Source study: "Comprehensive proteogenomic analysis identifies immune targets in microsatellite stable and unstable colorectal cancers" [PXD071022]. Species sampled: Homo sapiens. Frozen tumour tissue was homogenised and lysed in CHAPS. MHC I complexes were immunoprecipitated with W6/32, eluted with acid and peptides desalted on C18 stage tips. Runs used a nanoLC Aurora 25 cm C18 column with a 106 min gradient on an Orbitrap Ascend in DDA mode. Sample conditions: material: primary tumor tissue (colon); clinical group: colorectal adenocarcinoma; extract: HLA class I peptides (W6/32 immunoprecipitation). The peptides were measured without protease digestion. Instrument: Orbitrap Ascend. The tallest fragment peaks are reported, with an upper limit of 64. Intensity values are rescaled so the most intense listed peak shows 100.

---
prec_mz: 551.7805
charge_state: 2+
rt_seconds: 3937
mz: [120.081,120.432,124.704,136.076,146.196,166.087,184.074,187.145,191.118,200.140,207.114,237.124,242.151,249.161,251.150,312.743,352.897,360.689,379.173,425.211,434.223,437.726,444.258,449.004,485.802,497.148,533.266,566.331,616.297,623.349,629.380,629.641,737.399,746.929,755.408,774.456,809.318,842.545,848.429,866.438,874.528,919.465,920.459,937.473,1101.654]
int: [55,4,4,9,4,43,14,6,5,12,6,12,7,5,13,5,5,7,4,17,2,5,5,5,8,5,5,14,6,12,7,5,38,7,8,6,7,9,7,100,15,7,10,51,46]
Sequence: LHTTLGNEAF, 0.99
Modifications: none
Elemental formula: C49H75N13O16
Precursor error: +0.9 ppm
Matched intensity: 60%
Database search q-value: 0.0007
Organism: Homo sapiens
Observed mass: 1101.546 Da
Order taken from the database: L1-H2, T3-L5
Assigned peaks: 166.09 [y1] | 237.12 [y2] | 251.15 [b2] | 566.33 [b5] | 623.35 [b6] | 737.40 [b7] | 866.44 [b8] | 937.47 [b9] | 360.69 [b7-NH3 2+] | 848.43 [b8-H2O] | 425.21 [b8-NH3 2+] | 919.47 [b9-H2O] | 120.08 [immonium F]